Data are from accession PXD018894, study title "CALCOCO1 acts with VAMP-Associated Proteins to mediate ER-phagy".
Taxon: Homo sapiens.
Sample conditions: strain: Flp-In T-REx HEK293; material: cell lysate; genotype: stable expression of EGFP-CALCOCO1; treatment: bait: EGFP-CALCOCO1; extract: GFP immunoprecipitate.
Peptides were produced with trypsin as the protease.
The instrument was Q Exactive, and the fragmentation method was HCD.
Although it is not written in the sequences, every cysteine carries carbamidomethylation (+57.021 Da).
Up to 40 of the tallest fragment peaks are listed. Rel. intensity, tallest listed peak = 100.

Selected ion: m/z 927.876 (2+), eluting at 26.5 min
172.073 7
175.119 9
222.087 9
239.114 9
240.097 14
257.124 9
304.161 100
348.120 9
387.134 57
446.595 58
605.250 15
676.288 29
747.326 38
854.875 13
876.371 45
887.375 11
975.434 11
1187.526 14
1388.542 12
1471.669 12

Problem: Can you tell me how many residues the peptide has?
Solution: Its length is 16 residues.

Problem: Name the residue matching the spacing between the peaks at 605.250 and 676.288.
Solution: The gap amounts to 71.038; the matching residue is alanine (A) at residue mass 71.037.

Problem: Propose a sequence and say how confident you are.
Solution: QQM[+15.9949]AEEM[+15.9949]VEAAGEDER
Match probability: 0.99

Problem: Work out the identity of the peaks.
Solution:
- y1, 175.119
- b2-H2O, 239.114
- b2-NH3, 240.097
- b2, 257.124
- y2, 304.161
- int(M[+15.9949]AE), 348.120
- b3-NH3, 387.134
- y5, 605.250
- y6, 676.288
- y7, 747.326
- y8, 876.371
- y9, 975.434

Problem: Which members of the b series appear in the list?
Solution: b2.

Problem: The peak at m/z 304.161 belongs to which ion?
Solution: The ion y2 accounts for m/z 304.161: the last 2 residues (ER), charge 1+.

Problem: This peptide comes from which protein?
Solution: Splicing factor 3B subunit 3 (SF3B3, Q15393), residues 817 to 832.